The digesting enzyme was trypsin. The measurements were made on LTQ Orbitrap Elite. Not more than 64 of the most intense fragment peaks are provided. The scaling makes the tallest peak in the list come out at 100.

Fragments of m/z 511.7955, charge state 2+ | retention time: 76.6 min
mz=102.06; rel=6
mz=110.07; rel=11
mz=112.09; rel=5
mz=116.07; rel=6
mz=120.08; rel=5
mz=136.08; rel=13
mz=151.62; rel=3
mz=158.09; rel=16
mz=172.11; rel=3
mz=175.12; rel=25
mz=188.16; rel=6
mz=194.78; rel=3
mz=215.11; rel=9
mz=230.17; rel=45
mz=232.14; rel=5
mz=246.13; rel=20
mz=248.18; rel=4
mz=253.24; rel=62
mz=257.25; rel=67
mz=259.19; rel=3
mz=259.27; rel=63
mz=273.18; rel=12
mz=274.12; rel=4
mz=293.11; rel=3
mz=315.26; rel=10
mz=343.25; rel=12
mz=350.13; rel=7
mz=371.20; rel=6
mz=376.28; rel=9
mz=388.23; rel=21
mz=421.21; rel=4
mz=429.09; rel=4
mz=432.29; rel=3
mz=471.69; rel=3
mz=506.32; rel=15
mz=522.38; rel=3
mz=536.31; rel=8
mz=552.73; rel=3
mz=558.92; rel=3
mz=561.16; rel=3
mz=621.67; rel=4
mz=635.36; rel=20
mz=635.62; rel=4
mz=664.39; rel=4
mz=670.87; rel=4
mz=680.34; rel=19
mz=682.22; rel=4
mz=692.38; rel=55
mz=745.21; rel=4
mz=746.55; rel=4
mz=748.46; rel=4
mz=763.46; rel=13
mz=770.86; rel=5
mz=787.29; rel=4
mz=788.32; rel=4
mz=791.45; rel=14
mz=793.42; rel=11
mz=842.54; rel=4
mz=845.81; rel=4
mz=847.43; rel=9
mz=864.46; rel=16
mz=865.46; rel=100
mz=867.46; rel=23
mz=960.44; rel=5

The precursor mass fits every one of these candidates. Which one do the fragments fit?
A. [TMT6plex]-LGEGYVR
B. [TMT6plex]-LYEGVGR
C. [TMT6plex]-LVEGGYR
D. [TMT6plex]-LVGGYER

B.

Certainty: almost certain, 98%
Ions assigned: 102.06 [imm E], 112.09 [imm R-17], 136.08 [imm Y], 158.09 [y1-17], 175.12 [y1], 215.11 [y2-17], 230.17 [whole tag], 232.14 [y2], 315.26 [a1], 343.25 [b1], 350.13 [internal-YEG], 371.20 [y4-17], 388.23 [y4], 506.32 [b2], 635.36 [b3], 664.39 [a4], 680.34 [y6], 692.38 [b4], 763.46 [a5], 791.45 [b5]